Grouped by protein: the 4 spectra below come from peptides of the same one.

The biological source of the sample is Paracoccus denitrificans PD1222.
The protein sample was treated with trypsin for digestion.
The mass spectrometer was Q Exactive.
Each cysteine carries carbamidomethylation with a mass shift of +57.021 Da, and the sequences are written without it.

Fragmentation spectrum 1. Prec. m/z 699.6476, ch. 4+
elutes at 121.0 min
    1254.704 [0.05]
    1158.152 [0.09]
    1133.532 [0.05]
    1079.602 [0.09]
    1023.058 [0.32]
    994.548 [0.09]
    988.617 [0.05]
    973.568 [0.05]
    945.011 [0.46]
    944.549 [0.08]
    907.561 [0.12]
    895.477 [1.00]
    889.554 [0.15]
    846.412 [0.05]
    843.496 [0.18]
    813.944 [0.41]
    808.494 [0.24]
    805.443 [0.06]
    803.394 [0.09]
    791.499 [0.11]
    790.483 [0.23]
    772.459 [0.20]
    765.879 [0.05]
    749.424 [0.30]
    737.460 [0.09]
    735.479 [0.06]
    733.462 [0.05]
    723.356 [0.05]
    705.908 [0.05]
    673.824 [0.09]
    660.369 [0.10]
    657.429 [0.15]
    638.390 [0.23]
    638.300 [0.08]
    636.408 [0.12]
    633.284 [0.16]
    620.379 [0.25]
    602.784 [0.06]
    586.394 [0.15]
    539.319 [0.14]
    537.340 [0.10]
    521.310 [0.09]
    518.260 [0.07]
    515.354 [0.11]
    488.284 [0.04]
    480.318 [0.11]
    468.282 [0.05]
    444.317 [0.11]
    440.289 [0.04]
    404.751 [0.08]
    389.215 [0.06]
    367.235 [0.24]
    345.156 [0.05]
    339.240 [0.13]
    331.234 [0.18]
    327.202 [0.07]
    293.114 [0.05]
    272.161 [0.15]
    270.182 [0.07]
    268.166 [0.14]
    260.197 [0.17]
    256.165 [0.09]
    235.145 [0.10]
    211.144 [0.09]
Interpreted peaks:
y(17)²⁺: 895.48
y(18)²⁺: 945.01
y(16)²⁺: 813.94
y(20)²⁺: 1023.06
y(15)²⁺: 749.42
b(7)-H2O: 620.38
b(9): 808.49
int. PLGV: 367.24
b(7): 638.39
b(9)-H2O: 790.48
y(8): 772.46
y(9): 843.50
y(3): 331.23
y(2): 260.20
y(7): 657.43
b(10)-H2O: 889.55
b(3): 272.16
y(6): 586.39
int. PLG: 268.17
b(6): 539.32
b(10): 907.56
y(4): 444.32
int. PLGVI: 480.32
y(5): 515.35
int. PLGVIG: 537.34
y(21)²⁺: 1079.60
y(19)²⁺: 994.55
int. PL: 211.14
b(6)-H2O: 521.31
int. GVV: 256.17
y(10): 944.55
int. LGV: 270.18
int. GVIG: 327.20
y(13): 1254.70
b(8)-H2O: 733.46
int. YE: 293.11
y(14)²⁺: 705.91
b(11)-H2O: 988.62
Best hit: VATPLGVIGVVYESRPNVTADAAALALK
Assignment confidence: very strong, 99%

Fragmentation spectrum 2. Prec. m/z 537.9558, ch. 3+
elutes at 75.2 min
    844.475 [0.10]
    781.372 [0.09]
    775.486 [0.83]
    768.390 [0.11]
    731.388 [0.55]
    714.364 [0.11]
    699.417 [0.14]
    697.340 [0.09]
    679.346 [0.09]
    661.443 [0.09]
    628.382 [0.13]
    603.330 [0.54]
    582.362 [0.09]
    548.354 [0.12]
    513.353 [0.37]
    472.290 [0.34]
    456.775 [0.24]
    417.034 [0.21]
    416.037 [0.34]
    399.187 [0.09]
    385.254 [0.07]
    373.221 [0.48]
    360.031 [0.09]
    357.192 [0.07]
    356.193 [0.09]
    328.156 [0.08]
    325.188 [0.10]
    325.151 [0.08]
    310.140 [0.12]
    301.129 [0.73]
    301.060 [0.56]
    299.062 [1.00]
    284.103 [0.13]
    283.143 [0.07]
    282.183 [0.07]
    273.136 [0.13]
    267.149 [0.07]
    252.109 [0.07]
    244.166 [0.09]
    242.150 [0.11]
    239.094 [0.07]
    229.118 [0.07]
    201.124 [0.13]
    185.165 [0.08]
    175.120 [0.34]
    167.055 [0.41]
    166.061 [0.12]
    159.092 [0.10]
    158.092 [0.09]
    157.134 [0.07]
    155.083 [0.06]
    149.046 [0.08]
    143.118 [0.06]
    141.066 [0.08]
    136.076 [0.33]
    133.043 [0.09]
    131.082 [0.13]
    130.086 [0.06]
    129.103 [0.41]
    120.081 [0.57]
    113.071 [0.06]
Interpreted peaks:
y(6): 731.39
y(5): 603.33
y(3): 373.22
y(4): 472.29
y(1): 175.12
b(8): 768.39
y(6)-NH3: 714.36
int. AGL: 242.15
y(7): 844.48
y(1)-NH3: 158.09
y(3)-NH3: 356.19
b(7)-H2O: 679.35
int. PETA: 399.19
y(6)-H2O²⁺: 357.19
Best hit: QAGLPETAIQMVPTR
Assignment confidence: very strong, 99%

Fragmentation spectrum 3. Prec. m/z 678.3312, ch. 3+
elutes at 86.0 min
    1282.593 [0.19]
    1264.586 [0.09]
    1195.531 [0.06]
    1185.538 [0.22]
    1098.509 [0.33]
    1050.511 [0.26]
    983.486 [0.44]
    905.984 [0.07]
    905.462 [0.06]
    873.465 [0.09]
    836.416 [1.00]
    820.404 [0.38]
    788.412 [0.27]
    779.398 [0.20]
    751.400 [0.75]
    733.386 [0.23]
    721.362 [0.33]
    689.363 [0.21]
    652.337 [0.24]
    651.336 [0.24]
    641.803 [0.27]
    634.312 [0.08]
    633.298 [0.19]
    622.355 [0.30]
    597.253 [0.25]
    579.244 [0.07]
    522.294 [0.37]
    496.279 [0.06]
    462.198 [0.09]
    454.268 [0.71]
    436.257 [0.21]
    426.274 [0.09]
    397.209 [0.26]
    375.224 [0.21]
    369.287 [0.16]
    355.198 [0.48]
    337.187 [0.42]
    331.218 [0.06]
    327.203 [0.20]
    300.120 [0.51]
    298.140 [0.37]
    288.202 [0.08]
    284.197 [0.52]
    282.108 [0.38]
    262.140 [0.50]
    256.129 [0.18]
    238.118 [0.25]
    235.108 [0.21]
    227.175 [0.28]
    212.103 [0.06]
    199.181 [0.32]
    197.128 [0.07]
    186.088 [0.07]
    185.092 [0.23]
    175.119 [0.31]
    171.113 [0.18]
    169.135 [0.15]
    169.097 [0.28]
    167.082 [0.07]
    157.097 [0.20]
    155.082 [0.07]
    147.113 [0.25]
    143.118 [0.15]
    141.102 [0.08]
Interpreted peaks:
y(7): 836.42
b(8): 751.40
b(5): 454.27
int. PSD: 300.12
y(2): 262.14
b(4): 355.20
y(8): 983.49
b(4)-H2O: 337.19
int. PSD-H2O: 282.11
int. PAE: 298.14
y(4): 522.29
y(9): 1098.51
b(7): 622.36
int. PA: 169.10
y(11)²⁺: 641.80
b(11): 1050.51
int. VPAE: 397.21
int. PGT-H2O: 238.12
int. PAEPSD: 597.25
y(1): 147.11
y(5): 651.34
int. PS: 185.09
b(8)-H2O: 733.39
y(10): 1185.54
b(5)-H2O: 436.26
y(3): 375.22
a(4): 327.20
int. PS-CO: 157.10
y(6): 779.40
y(11): 1282.59
int. PGT: 256.13
a(2): 169.14
y(11)-H2O: 1264.59
a(5): 426.27
int. FGQE: 462.20
int. PA-CO: 141.10
y(5)-NH3: 634.31
b(2): 197.13
int. PS-H2O: 167.08
int. PG: 155.08
int. GQ: 186.09
Best hit: VPGTVPAEPSDFGQEFLDK
Assignment confidence: very strong, 99%

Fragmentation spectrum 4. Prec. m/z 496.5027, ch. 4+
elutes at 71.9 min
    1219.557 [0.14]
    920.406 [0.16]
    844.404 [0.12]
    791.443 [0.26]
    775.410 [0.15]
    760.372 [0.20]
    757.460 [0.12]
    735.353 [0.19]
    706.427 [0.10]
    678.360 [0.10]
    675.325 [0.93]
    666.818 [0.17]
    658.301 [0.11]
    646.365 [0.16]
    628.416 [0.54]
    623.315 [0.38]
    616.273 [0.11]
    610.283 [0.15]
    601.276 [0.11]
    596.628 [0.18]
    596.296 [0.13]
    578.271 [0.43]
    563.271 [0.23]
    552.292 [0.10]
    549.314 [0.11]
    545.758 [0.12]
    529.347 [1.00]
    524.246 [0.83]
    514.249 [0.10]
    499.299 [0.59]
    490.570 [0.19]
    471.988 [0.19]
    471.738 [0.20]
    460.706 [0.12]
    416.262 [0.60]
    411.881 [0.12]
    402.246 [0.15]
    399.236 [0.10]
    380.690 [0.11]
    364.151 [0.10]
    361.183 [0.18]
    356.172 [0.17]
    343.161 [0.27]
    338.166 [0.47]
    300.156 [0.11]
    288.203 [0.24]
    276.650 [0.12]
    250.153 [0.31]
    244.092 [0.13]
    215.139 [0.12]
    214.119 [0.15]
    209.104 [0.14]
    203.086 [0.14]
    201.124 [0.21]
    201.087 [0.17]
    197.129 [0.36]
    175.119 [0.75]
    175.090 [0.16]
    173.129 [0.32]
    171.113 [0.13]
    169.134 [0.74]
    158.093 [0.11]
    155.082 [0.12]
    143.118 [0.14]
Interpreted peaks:
y(4): 524.25
y(1): 175.12
a(2): 169.13
y(5): 623.32
b(2): 197.13
y(14)³⁺: 563.27
y(6): 760.37
y(16)⁴⁺: 471.74
y(12)³⁺: 490.57
y(16)⁴⁺+i: 471.99
y(12)²⁺: 735.35
y(3): 361.18
y(15)³⁺+i: 596.63
y(11)²⁺: 666.82
int. FAH: 356.17
y(7): 920.41
y(10)²⁺: 610.28
y(10): 1219.56
y(15)³⁺: 596.30
y(14)²⁺: 844.40
y(7)²⁺: 460.71
y(9)²⁺: 545.76
y(1)-NH3: 158.09
int. LEG: 300.16
y(10)-H2O²⁺: 601.28
y(6)²⁺: 380.69
int. PVFAH: 552.29
y(13)³⁺: 514.25
Best hit: VPVFAHLEGICHVYADR
Assignment confidence: very strong, 99%
Likely also present: VNELSDAEVLQIR (3+, m/z 495.94): b(2) 214.12, y(2) 288.20, b(3) 343.16, y(3) 416.26, y(4) 529.35, y(5) 628.42, b(6) 658.30, y(6) 757.46

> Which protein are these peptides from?
Gamma-glutamyl phosphate reductase (proA, A1BAM3).

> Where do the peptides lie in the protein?
VATPLGVIGVVYESRPNVTADAAALALK (119-146), QAGLPETAIQMVPTR (176-190), VPVFAHLEGICHVYADR (226-242), VPGTVPAEPSDFGQEFLDK (304-322).

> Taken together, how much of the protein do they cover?
79 of 423 residues (19%).